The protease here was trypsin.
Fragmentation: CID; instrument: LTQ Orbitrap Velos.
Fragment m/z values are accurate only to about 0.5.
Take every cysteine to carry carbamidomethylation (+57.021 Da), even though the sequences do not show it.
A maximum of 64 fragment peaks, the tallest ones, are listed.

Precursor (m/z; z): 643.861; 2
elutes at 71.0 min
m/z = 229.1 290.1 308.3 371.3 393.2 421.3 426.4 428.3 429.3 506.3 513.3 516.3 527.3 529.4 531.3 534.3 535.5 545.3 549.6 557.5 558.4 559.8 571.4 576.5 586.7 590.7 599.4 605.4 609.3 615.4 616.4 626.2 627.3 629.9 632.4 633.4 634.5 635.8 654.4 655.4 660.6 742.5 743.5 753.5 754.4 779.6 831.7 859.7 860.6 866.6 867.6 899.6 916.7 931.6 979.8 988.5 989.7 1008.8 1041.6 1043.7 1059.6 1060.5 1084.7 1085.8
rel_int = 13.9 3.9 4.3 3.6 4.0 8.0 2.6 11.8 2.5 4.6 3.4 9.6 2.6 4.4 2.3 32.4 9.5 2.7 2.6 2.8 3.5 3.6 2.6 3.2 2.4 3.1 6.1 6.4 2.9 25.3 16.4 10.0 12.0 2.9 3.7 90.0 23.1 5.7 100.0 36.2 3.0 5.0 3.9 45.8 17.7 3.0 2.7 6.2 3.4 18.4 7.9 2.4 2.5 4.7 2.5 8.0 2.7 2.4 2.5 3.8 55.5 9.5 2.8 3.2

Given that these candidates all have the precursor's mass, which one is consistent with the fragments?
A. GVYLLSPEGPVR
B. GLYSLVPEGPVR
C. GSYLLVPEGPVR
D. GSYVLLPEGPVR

Which one? C, GSYLLVPEGPVR. b and y ions with a match: 8 for A, 13 for B, 15 for C and 11 for D.

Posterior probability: 99%
Identified fragments: 290.1 b3-H2O, 308.3 b3, 371.3 y3, 393.2 a4, 421.3 b4, 428.3 y4, 429.3 y4 13C, 506.3 a5, 516.3 b5-H2O, 534.3 b5, 605.4 a6, 615.4 b6-H2O or y11++, 633.4 b6, 634.5 b6 13C, 654.4 y6, 655.4 y6 13C, 753.5 y7, 754.4 y7 13C, 866.6 y8, 867.6 y8 13C, 979.8 y9, 1084.7 a11